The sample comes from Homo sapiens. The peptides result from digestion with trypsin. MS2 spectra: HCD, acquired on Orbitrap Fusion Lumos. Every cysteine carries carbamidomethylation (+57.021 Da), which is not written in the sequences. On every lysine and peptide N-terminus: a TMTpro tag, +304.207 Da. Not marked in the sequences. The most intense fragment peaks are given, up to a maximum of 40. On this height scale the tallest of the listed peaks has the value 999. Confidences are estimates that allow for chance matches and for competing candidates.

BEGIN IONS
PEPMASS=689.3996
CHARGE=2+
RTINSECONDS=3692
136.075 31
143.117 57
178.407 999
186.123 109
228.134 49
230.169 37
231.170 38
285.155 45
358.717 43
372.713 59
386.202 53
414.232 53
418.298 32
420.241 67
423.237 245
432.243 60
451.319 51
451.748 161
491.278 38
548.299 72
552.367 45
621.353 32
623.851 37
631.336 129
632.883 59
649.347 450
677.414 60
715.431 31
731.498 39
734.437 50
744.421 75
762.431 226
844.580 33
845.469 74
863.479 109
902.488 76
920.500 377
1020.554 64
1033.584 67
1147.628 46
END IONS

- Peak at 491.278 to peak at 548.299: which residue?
  Difference 57.021, in line with glycine (G) (residue mass 57.021).

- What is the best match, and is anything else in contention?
  1. DAGTITGLNVL (firm)

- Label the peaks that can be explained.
  231.170 y(2), 420.241 b(1), 491.278 b(2), 548.299 b(3), 649.347 b(4), 762.431 b(5), 863.479 b(6), 920.500 b(7), 1033.584 b(8), 1147.628 b(9), 631.336 b(4)-H2O, 744.421 b(5)-H2O, 845.469 b(6)-H2O, 902.488 b(7)-H2O, 621.353 a(4), 734.437 a(5), 228.134 LN internal, 285.155 GLN internal, 386.202 TGLN internal

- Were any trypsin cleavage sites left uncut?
  None present.